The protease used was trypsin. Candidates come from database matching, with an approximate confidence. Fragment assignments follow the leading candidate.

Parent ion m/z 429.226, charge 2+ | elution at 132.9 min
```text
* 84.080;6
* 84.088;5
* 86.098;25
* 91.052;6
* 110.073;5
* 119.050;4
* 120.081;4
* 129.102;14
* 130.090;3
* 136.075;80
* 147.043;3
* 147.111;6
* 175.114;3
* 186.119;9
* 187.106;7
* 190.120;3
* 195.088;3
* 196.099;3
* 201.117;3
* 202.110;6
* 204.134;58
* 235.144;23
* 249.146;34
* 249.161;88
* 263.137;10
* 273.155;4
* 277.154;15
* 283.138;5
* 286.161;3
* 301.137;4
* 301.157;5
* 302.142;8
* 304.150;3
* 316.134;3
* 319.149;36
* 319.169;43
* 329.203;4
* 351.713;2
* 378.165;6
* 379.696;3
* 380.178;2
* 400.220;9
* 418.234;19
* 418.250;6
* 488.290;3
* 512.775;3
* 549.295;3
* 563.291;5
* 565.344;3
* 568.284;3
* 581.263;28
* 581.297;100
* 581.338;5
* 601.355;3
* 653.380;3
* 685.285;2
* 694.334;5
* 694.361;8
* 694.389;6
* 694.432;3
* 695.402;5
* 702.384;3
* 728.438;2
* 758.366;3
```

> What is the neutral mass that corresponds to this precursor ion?
Take the m/z, subtract 1.00728, multiply what remains by 2, and you get 856.437 Da.

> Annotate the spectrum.
84.080 (imm K-17), 86.098 (imm L/I), 129.102 (y1-18), 130.090 (y1-17), 136.075 (imm Y), 147.111 (y1), 187.106 (y2-17), 204.134 (y2), 235.144 (internal-YV-28), 249.161 (a2), 263.137 (internal-YV), 277.154 (b2), 301.157 (y3-18), 302.142 (y3-17), 319.169 (y3), 378.165 (internal-YVD), 400.220 (y4-18), 418.234 (y4), 563.291 (y5-18), 581.297 (y5), 694.389 (y6), 695.402 (y6 isotope)

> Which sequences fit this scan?
YIYVDGK
Confidence in the match: confident, 99%

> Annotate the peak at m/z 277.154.
What appears at m/z 277.154 is b2, namely the first 2 residues (YI), charge 1+.

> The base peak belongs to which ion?
m/z 581.297 = y5; the last 5 residues (YVDGK), charge 1+.

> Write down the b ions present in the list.
b2.

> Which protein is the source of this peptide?
MGC81160 protein (ovos2.L, Q6NRX1), residues 1039 to 1045; it is shared, with other genes numbering 1.